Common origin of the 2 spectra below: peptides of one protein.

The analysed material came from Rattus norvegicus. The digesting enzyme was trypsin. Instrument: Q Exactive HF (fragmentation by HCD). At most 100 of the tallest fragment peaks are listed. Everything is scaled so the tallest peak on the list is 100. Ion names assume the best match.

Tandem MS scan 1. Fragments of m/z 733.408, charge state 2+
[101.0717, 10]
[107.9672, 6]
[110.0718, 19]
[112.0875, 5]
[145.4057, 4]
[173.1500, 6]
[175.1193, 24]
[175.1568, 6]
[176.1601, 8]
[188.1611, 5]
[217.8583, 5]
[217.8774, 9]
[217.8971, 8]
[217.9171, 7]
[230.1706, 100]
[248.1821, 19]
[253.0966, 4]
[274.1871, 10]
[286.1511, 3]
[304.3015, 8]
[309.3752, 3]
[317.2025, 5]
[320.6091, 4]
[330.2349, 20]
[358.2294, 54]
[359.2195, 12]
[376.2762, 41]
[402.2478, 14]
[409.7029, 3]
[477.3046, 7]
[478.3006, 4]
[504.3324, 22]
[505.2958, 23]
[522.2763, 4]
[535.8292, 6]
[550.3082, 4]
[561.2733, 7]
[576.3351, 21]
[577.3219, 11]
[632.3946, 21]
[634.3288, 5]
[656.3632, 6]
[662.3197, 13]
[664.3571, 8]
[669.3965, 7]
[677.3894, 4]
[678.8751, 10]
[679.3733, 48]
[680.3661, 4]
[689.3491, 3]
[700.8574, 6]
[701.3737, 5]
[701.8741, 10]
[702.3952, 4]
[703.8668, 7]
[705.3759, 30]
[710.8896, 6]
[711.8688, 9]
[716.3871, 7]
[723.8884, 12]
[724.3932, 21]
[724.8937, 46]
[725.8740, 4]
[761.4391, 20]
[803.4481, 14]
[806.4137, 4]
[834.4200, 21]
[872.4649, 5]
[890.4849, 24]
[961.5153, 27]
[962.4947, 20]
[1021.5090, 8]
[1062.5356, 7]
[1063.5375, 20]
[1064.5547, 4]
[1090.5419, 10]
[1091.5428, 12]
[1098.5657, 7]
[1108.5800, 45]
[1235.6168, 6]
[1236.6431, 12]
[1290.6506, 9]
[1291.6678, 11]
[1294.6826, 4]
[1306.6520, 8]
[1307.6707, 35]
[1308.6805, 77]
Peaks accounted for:
imm Q	101.07
cleaved tag	230.17
a1	330.23
b1	358.23
y1	376.28
a2	477.30
y2	504.33
b2	505.30
b3	576.34
y3	632.39
b4	705.38
precursor-18^2+	724.39
precursor-17^2+	724.89
y4	761.44
b5	834.42
y5-18	872.46
y5	890.48
y6	961.52
b6	962.49
b7	1090.54
y7-17	1091.54
y7	1108.58
Leading candidate: [TMT6plex]-QFAEEQQK[TMT6plex]
Conf.: very strong
Other contenders: nothing close

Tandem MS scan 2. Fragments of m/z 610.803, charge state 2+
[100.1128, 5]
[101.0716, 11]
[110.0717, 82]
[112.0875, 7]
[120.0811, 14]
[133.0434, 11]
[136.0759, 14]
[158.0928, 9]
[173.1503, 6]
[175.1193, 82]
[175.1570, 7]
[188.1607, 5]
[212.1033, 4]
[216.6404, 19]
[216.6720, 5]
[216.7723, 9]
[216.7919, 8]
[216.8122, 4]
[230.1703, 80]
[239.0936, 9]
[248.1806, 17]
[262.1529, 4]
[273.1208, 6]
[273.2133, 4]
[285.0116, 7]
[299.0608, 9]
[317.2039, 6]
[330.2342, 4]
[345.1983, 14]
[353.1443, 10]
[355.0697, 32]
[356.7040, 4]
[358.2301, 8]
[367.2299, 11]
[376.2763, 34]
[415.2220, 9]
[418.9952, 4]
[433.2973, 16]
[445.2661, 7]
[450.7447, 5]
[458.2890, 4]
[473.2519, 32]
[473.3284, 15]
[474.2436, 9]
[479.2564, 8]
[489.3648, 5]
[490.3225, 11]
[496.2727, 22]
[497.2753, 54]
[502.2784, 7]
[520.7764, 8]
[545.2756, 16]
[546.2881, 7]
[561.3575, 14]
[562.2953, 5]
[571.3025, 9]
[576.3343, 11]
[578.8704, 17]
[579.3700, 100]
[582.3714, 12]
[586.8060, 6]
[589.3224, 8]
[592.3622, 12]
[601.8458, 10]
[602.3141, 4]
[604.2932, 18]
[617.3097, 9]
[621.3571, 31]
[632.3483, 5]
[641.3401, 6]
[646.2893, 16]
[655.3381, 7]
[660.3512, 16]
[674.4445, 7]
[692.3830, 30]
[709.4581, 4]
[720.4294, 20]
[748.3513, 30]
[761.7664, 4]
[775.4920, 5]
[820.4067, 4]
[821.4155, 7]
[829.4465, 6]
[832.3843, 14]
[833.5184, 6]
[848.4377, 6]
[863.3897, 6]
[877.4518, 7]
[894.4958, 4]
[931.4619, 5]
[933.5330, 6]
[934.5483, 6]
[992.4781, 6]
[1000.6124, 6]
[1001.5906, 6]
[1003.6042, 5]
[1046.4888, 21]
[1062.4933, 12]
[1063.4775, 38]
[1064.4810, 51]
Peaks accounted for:
imm Q	101.07
imm R-17	112.09
y1-17	158.09
y1	175.12
cleaved tag	230.17
y2-17	273.12
a1	330.23
b1	358.23
a2	445.27
b3	604.29
y5	617.31
y6	748.35
b5	832.38
b6	931.46
b7	1046.49
Leading candidate: [TMT6plex]-QDMPMVDR
Conf.: very strong
Other contenders: nothing close
Looks chimeric with: [TMT6plex]-EVYAHAGTTLQGK[TMT6plex] (3+), giving y1 376.28, y2 433.30, y3 561.36, y4 674.44, b4 692.38, y5 775.49, b5 829.45

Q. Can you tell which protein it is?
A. Synergin gamma (Synrg, Q9JKC9).

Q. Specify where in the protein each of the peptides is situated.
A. QFAEEQQK (115-122), QDMPMVDR (1006-1013).

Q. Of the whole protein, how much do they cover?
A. 16 of 1329 residues; coverage 1%.